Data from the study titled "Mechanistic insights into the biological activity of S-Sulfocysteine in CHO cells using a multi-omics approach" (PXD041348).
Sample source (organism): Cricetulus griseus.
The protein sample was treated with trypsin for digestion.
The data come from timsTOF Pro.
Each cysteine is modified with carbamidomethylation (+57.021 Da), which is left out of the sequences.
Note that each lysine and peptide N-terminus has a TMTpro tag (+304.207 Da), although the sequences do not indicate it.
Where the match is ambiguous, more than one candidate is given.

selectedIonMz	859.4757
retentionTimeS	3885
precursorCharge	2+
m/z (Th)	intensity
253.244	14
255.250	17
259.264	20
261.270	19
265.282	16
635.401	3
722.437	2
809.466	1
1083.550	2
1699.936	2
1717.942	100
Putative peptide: TSSLSESSPSK - 90%
Mods: only the fixed ones
Molecular formula: C60[13C]14H126N14[15N]4O27
Calculated mass: 1716.9391 Da
Matched intensity: 55%
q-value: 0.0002
Protein match: LIM domain and actin binding 1 (Lima1, G3HX69)
Residues: 367-377
Protein's organism: Cricetulus griseus
Order not fixed by the main ion series: T1-E6, P9-K11
Interpreted peaks: 635.401 y3, 722.437 y4, 809.466 y5, 1083.550 b8, 1717.942 prec